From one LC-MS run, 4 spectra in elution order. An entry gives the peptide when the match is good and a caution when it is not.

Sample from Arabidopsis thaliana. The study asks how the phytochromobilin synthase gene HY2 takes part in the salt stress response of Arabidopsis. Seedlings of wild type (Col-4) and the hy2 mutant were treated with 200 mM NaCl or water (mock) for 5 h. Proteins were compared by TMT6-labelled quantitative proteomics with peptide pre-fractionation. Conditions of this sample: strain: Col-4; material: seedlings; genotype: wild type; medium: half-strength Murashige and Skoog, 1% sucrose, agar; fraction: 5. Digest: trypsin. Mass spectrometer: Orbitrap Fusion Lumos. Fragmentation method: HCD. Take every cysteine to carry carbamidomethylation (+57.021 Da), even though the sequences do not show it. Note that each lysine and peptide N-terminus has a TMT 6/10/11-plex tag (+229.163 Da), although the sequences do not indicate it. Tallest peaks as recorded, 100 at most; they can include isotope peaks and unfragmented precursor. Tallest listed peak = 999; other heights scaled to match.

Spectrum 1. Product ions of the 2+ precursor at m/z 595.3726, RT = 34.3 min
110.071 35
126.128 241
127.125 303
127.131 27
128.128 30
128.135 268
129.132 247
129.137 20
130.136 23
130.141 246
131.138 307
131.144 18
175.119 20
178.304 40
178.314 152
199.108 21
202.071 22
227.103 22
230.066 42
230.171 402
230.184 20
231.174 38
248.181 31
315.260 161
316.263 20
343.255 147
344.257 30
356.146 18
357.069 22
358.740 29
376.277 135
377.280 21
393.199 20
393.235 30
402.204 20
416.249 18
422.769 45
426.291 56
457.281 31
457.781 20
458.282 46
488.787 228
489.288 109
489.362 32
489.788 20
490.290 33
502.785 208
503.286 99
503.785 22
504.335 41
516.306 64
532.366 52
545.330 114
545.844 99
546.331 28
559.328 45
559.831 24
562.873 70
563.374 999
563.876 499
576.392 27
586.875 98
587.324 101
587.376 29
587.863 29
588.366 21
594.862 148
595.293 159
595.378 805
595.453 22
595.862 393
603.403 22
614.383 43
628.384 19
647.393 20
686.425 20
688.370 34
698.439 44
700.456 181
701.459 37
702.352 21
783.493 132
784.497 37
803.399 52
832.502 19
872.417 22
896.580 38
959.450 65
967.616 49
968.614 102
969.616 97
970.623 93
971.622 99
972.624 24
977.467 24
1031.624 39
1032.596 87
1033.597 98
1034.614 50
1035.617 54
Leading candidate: unassigned

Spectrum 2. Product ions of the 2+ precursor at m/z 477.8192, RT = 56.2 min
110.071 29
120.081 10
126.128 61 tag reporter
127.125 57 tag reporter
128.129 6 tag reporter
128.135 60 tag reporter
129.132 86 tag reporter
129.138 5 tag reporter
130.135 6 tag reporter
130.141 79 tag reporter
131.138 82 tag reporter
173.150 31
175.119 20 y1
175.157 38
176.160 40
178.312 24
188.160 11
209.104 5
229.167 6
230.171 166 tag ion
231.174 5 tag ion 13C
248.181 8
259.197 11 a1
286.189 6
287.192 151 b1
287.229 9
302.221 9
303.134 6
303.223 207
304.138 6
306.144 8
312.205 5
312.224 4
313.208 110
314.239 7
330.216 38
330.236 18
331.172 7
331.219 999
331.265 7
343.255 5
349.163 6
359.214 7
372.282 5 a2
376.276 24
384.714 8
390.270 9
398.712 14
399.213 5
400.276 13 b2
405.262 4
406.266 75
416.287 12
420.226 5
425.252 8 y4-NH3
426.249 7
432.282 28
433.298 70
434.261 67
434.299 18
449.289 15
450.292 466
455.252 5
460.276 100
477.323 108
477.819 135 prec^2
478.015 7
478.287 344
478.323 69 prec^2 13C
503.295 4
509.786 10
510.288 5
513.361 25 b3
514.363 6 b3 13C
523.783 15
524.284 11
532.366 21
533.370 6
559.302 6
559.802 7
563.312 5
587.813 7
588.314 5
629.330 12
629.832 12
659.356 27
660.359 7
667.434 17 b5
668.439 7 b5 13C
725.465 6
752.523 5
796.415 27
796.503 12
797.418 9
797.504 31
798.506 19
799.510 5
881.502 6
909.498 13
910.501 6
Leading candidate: GIIPGIR
Match probability: 0.60
Other candidates: none
Looks chimeric with: LSGGDHIHAGTVVGK (4+), giving 376.276 is y1; 433.298 is y2; 532.366 is y3; 659.356 is b5; 796.415 is b6; 909.498 is b7

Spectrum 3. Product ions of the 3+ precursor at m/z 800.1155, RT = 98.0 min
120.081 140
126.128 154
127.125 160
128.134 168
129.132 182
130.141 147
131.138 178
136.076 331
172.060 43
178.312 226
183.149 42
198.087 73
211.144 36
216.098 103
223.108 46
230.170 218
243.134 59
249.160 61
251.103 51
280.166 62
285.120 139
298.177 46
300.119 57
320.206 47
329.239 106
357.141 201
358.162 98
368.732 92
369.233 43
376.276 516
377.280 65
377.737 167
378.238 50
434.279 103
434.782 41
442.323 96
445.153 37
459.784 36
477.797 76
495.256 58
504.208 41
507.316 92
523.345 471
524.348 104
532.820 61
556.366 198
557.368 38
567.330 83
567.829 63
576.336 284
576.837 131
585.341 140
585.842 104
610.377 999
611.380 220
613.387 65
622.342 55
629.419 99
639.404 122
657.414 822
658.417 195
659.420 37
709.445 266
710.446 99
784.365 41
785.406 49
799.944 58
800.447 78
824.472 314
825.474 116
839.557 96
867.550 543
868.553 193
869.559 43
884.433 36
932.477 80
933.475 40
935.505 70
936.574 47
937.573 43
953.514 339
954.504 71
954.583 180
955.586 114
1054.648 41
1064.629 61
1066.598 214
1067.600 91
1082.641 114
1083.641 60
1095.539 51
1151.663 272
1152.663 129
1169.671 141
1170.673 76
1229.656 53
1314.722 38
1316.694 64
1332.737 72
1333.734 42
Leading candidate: unassigned

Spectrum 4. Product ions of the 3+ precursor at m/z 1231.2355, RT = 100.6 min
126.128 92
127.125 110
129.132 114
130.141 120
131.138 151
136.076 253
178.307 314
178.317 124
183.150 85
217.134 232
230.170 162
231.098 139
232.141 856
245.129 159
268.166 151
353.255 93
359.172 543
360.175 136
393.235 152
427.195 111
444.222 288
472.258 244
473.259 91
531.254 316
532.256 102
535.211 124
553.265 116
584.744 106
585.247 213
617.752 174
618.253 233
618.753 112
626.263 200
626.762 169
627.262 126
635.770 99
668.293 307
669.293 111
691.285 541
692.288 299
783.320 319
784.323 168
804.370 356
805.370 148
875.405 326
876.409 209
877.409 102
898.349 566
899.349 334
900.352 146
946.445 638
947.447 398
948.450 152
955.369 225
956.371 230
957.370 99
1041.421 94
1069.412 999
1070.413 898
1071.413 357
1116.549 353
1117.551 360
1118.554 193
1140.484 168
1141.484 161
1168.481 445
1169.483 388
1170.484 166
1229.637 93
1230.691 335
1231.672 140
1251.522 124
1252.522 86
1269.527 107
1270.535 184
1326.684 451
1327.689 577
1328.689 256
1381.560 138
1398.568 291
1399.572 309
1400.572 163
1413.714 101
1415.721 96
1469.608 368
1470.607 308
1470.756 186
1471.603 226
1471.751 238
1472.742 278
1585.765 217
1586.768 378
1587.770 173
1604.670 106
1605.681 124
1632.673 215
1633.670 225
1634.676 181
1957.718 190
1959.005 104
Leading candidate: unknown